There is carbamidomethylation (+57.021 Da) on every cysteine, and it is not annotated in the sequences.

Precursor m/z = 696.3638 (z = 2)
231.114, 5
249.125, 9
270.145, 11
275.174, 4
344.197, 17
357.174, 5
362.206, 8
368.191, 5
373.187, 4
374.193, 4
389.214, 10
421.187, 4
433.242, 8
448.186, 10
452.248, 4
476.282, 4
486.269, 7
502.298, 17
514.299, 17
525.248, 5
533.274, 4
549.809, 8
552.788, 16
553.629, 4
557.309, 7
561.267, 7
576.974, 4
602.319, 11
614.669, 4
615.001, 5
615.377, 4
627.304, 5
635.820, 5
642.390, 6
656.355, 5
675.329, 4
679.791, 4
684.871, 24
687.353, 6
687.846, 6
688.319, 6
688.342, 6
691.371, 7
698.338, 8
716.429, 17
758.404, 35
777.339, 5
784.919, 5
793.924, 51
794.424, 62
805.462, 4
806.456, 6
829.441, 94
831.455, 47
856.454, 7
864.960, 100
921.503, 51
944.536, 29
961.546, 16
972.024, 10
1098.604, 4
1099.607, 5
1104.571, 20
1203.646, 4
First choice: STVCIDTIINQK [possible, 40%] / STVCIDTILNQK [possible, 40%] / STVCLDTIINQK [unlikely, 15%]
These differ only by I and L, which have the same mass.
Peak assignments for the leading candidate: 275.17: y2, 389.21: y3, 502.30: y4, 615.38: y5, 716.43: y6, 831.46: y7, 944.54: y8, 1104.57: y9, 552.79: y9^2+, 1203.65: y10, 602.32: y10^2+, 448.19: b4, 561.27: b5, 777.34: b7, 270.15: b3-H2O, 533.27: a5, 687.35: p-H2O^2+, 687.85: p-NH3^2+, 373.19: internal VCI, 688.34: p-NH3^2+ isotope

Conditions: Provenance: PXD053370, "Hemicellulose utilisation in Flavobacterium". Organism: Flavobacterium sp. F52. Cultures harvested at mid-late growth, lysed by boiling in LDS buffer, single SDS-PAGE gel band excised, reduced/alkylated, trypsin digested; nanoLC-ESI-MS/MS on Orbitrap Fusion, 60 min gradient, 25 cm column; MaxQuant LFQ. The proteins had been digested by trypsin. The mass spectrometer used for acquisition was Orbitrap Fusion.